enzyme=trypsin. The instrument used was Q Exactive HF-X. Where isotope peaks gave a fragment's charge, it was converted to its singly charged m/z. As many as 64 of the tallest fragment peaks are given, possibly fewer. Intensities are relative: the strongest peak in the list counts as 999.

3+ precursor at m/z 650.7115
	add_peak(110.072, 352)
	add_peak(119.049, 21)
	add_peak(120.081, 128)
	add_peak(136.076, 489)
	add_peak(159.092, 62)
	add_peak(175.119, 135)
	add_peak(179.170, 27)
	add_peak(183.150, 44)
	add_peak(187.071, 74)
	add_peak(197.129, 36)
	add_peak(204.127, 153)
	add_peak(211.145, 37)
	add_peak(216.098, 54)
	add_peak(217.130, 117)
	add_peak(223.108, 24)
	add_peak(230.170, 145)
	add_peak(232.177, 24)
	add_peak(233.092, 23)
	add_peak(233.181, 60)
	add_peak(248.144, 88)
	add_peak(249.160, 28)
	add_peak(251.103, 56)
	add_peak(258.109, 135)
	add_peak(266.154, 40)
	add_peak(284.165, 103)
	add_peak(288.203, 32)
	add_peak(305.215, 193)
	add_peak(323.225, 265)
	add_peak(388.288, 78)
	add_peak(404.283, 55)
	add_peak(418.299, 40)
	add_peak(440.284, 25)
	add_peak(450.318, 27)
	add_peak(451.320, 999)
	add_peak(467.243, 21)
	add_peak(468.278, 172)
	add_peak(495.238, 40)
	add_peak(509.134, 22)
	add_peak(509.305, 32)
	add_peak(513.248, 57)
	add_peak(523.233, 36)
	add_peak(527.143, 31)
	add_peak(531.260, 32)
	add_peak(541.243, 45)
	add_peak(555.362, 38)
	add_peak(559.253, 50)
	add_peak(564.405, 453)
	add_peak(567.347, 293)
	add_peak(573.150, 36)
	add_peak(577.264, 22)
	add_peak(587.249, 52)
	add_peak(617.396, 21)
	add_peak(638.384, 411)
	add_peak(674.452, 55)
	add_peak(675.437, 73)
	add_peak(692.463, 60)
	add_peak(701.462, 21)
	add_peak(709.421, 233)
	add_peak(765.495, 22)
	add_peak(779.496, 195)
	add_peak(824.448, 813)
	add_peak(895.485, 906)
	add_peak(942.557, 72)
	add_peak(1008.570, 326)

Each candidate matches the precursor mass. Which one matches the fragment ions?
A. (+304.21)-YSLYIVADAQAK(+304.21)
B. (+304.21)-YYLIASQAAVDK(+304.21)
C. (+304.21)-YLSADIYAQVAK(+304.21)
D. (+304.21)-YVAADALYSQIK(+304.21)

D, that is, (+304.21)-YVAADALYSQIK(+304.21).

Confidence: high
What each peak is: 136.076: imm. Y; 187.071: int(AD); 216.098: int(SQ); 223.108: int(YS-CO); 233.092: int(YS-H2O); 251.103: int(YS); 258.109: int(AAD); 305.215: intact tag; 440.284: a1; 451.320: y1; 468.278: b1; 564.405: y2; 567.347: b2; 638.384: b3; 674.452: y3-H2O; 675.437: y3-NH3; 692.463: y3; 709.421: b4; 779.496: y4; 824.448: b5; 895.485: b6; 942.557: y5; 1008.570: b7